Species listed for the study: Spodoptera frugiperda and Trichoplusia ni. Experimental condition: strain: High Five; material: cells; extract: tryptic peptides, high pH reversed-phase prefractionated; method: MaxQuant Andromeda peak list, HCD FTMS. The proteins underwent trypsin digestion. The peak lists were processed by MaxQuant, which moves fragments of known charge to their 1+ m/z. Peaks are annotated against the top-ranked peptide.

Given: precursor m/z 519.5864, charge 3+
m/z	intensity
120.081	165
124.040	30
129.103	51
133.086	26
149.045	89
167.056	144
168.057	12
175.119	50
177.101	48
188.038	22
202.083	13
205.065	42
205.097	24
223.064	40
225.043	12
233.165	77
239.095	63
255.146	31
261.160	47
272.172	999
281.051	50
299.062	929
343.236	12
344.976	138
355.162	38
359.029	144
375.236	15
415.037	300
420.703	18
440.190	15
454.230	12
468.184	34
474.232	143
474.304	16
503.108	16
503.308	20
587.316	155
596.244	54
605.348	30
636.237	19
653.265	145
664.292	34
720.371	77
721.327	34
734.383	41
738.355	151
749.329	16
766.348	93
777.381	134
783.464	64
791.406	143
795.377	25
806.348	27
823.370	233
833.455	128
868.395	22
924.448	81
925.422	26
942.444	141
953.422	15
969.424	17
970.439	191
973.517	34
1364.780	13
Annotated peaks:
* 120.081 = Imm-F
* 175.119 = y1+
* 177.101 = internal GF-CO
* 202.083 = b2+
* 205.097 = internal GF
* 233.165 = internal FL-CO
* 255.146 = y2-NH3+
* 261.160 = internal FL
* 272.172 = y2+
* 440.190 = a4+
* 468.184 = b4+
* 474.232 = y4+
* 587.316 = y5+
* 596.244 = b5+
* 636.237 = b6-NH3+
* 653.265 = b6+
* 734.383 = y6+
* 738.355 = a7+
* 749.329 = b7-NH3+
* 766.348 = b7+
* 791.406 = y7+
* 795.377 = a8+
* 806.348 = b8-NH3+
* 823.370 = b8+
* 942.444 = a9+
* 970.439 = b9+
Proposed peptides:
1) SNEHQGIGFLSDPR, 99%
Modified residues: none; Formula: C66H101N21O23; Explained intensity: 51%; Bond coverage: 10 of 13; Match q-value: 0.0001; Order taken from the database: S1-N2, E3-H4, S11-D12